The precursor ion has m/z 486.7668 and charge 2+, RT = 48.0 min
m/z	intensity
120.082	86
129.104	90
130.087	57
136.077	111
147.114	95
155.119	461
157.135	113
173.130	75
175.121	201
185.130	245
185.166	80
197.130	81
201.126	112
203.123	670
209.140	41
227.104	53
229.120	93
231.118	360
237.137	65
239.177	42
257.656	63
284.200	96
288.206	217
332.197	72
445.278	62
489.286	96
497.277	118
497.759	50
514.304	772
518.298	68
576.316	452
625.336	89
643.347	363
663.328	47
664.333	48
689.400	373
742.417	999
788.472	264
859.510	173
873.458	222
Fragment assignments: 175.12 is y1 | 288.21 is y2 | 514.30 is y4 | 257.66 is y4^2 | 643.35 is y5 | 742.42 is y6 | 873.46 is y7 | 231.12 is b2 | 497.28 is y4-NH3 | 625.34 is y5-H2O | 203.12 is a2 | 201.13 is VE-CO internal | 227.10 is EP internal | 229.12 is VE internal
Possible sequences: {"VMVEPELR": 0.99}
Mods: none; Elemental formula: C42H73N11O13S; Mass error: +8.3 ppm; Bonds covered: 6 of 7; Neutral mass: 971.519 Da

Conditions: The protein sample was treated with trypsin for digestion. Which instrument and fragmentation? Orbitrap Fusion Lumos and HCD.